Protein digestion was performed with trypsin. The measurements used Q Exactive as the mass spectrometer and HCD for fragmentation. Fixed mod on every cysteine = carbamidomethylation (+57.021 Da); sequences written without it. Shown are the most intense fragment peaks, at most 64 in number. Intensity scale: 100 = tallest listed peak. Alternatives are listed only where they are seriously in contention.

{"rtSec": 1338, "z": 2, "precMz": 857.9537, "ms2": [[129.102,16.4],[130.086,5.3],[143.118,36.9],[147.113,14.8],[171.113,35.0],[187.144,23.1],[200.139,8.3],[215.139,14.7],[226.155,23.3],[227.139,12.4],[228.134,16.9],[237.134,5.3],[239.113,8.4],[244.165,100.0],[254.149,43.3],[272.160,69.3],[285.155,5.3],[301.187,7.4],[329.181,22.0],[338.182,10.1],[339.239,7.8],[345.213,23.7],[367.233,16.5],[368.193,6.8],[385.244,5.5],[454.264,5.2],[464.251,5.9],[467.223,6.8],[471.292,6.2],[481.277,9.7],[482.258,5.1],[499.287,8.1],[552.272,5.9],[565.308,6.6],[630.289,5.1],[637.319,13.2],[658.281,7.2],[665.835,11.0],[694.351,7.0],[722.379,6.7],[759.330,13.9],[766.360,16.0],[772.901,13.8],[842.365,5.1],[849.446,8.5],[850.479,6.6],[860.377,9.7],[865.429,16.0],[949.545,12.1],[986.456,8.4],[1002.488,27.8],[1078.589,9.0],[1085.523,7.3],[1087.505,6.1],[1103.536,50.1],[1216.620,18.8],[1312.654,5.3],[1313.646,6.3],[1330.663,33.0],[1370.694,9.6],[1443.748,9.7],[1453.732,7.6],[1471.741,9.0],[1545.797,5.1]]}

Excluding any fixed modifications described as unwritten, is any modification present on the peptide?
No, there is none to report.

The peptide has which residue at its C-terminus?
K, that is, lysine.

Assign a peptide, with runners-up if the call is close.
GITINITHVEYETPK, firm, 99%

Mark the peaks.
{"129.102": "y1-18", "130.086": "y1-17", "143.118": "a2", "147.113": "y1", "171.113": "b2", "187.144": "internal IT-28", "200.139": "internal IN-28", "215.139": "internal IT", "226.155": "y2-18", "227.139": "y2-17", "228.134": "internal IN", "237.134": "internal HV", "239.113": "internal TH", "244.165": "y2", "254.149": "b3-18", "272.160": "b3", "329.181": "internal TIN", "338.182": "internal THV", "345.213": "y3", "367.233": "b4-18", "385.244": "b4", "467.223": "internal THVE", "471.292": "a5", "481.277": "b5-18", "482.258": "b5-17", "499.287": "b5", "552.272": "y9^2", "637.319": "y5", "665.835": "y11^2", "722.379": "y12^2", "766.360": "y6", "772.901": "y13^2", "849.446": "parent-17^2", "850.479": "b8", "865.429": "y7", "949.545": "b9", "1002.488": "y8", "1078.589": "b10", "1085.523": "y9-18", "1103.536": "y9", "1216.620": "y10", "1312.654": "y11-18", "1313.646": "y11-17", "1330.663": "y11", "1370.694": "b12", "1443.748": "y12", "1453.732": "b13-18", "1471.741": "b13"}

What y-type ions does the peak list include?
y1, y2, y3, y5, y6, y7, y8, y9, y10, y11, y12 and y13.

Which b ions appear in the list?
b2, b3, b4, b5, b8, b9, b10, b12 and b13.

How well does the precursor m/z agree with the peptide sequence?
Against the calculated m/z of 857.9542, the error is -0.5 ppm.